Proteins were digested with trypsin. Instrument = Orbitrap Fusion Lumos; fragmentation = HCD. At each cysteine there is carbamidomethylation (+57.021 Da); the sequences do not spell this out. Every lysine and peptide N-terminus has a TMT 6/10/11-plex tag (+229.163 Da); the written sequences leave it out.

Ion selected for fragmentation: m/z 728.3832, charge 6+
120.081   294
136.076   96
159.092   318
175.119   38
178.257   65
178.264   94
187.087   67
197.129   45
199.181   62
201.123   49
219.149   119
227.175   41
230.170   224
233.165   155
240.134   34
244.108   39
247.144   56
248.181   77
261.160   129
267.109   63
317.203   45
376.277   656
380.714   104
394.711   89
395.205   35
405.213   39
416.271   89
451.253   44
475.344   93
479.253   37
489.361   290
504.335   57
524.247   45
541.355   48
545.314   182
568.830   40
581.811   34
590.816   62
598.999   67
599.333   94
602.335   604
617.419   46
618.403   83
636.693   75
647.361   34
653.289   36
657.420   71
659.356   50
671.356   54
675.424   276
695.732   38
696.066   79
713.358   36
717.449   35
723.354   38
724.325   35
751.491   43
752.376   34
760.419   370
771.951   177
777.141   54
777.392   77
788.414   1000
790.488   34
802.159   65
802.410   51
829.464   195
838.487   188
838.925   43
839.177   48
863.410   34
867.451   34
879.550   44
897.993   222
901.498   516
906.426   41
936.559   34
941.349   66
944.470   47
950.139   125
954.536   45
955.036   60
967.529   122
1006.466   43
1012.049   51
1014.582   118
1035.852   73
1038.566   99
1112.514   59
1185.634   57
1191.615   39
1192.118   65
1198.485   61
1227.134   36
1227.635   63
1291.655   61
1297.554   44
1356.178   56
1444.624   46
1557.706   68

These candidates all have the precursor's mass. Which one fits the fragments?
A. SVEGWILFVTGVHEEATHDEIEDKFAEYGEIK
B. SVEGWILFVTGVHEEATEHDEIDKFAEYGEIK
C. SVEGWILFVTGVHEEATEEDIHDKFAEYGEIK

C, SVEGWILFVTGVHEEATEEDIHDKFAEYGEIK. Number of matched b and y ions: 23 for A, 23 for B and 28 for C.

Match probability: 0.99
Labelled peaks:
ion	m/z
immonium F	120.081
immonium Y	136.076
immonium W	159.092
internal IL-CO	199.181
internal VT	201.123
internal FV-CO	219.149
internal IL	227.175
intact tag	230.170
internal LF-CO	233.165
internal GW	244.108
internal FV	247.144
internal LF	261.160
internal HE	267.109
b1	317.203
y1	376.277
internal TGVH	395.205
internal FVTG	405.213
b2	416.271
y2	489.361
b3	545.314
y11^3	598.999
y11^3 13C	599.333
b4	602.335
y3	618.403
y12^3	636.693
y4-H2O	657.420
y4	675.424
a5	760.419
y9^2	771.951
b5	788.414
y10^2	829.464
y5	838.487
y11^2	897.993
b6	901.498
y20^3	950.139
y12^2	954.536
y12^2 13C	955.036
y6	967.529
y13^2	1012.049
b7	1014.582
y23^3	1035.852
y7	1038.566
y8	1185.634
y16^2	1191.615
y16^2 13C	1192.118
y17^2	1227.134
y17^2 13C	1227.635
y18^2	1291.655
y19^2	1356.178